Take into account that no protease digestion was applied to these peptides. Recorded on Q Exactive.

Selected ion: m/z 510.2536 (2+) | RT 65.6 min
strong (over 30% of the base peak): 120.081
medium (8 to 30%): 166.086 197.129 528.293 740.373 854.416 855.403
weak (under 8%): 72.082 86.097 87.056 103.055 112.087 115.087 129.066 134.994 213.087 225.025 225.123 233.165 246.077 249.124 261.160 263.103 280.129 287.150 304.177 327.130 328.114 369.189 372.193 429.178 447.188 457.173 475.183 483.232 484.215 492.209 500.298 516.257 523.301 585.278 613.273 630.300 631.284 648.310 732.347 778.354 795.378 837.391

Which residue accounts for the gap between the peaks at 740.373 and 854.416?
The gap equals 114.043 and corresponds to asparagine (N), which has a residue mass of 114.043.

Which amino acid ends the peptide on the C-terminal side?
Phenylalanine, F.

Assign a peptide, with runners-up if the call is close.
(-17.03)-QIFRPDNF 99%

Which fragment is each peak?
166.086 → y1
280.129 → y2
492.209 → y4
648.310 → y5
795.378 → y6
225.123 → b2
372.193 → b3
528.293 → b4
740.373 → b6
854.416 → b7
263.103 → y2-NH3
475.183 → y4-NH3
630.300 → y5-H2O
631.284 → y5-NH3
778.354 → y6-NH3
837.391 → b7-NH3
197.129 → a2
500.298 → a4
213.087 → int. PD
233.165 → int. IF-CO
261.160 → int. IF
304.177 → int. FR
327.130 → int. PDN
369.189 → int. RPD
483.232 → int. RPDN
516.257 → int. FRPD
86.097 → imm L/I
87.056 → imm N
112.087 → imm R-NH3
120.081 → imm F

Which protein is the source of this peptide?
Tubulin beta chain (GEV33_012632, A0A8J6L3C0), residues 83 to 90; it is shared, with other genes numbering 1.

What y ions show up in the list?
y1, y2, y4, y5 and y6.

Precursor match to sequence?
Computed m/z 510.2509, giving +5.3 ppm error.

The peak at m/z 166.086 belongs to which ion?
The signal at m/z 166.086 is annotated y1: the last residue (F), charge 1+.